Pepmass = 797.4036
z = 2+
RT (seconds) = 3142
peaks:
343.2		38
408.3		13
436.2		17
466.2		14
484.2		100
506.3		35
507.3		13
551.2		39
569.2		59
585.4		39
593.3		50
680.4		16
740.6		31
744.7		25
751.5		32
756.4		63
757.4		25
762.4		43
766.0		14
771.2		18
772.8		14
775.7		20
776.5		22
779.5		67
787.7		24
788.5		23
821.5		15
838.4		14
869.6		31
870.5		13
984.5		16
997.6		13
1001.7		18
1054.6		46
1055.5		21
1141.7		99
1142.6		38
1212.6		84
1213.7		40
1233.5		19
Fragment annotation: 343.2 [y_3], 436.2 [b_5-NH3], 506.3 [y_4], 507.3 [y_4 13C], 593.3 [y_5], 740.6 [y_14(2+)], 756.4 [y_6], 757.4 [y_6 13C], 821.5 [b_9-NH3], 838.4 [b_9], 869.6 [y_7], 870.5 [y_7 13C], 984.5 [b_10-NH3], 997.6 [y_8], 1054.6 [y_9], 1055.5 [y_9 13C], 1141.7 [y_10], 1142.6 [y_10 13C], 1212.6 [y_11], 1213.7 [y_11 13C], 1233.5 [b_12-H2O]
First choice: [Carbamidomethyl]-GPGLASGQLYSYPAR
Match confidence: 0.55
Other candidates: other - 0.45

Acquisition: Derived from Rattus norvegicus. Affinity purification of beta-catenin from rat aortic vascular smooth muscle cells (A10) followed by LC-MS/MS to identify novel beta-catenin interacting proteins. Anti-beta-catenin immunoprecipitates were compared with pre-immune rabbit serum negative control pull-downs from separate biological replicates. Sample details: strain: A10 (ATCC CRL-1476); material: aortic vascular smooth muscle cells; medium: high glucose DMEM with 10% fetal bovine serum; treatment: rabbit serum control pull-down; extract: immunoprecipitate eluate. Peptides were produced with trypsin as the protease. Fragment spectra were generated by CID and measured on LTQ Orbitrap Elite. The fragment scans are low resolution (about ±0.5 m/z).